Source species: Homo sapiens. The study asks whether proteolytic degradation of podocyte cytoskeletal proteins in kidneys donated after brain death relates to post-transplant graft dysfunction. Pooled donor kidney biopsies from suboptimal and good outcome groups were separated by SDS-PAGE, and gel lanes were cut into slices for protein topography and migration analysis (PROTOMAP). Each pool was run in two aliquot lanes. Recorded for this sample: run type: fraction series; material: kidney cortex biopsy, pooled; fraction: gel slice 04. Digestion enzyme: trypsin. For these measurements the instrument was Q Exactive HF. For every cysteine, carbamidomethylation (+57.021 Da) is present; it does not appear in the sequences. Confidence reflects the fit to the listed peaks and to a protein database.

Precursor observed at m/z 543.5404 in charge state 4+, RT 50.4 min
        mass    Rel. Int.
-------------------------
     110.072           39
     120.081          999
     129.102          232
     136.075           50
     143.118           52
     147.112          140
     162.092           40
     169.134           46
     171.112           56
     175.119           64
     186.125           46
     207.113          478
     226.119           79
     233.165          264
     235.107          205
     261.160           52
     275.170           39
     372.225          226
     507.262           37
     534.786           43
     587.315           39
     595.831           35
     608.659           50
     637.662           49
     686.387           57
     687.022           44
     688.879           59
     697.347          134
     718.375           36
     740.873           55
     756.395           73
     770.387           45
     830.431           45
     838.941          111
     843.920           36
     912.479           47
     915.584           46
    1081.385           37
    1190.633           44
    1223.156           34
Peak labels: 147.112 = y1 +K, 275.170 = y2 +Q, 372.225 = y3 +P, 756.395 = y6 +PTW, 688.879 = y11 2+, 838.941 = y14 2+ +DGK, 912.479 = y15 2+ +F, 608.659 = y15 3+, 637.662 = y16 3+ +S, 261.160 = b2 +IF, 129.102 = y1-H2O, 830.431 = y14-NH3 2+, 233.165 = a2, 186.125 = internal GK, 207.113 = internal FS-CO, 226.119 = internal PQ, 235.107 = internal FS, 110.072 = immonium H, 120.081 = immonium F
Possible sequences:
* IFSFDGKDVLRHPTWPQK - 90%
Calculated mass: 2170.1324 Da | Precursor error: +0.1 ppm | Share of listed intensity explained: 76% | Protein: Collagen alpha-1(XVIII) chain (COL18A1, P39060) | Position in protein: 1671-1688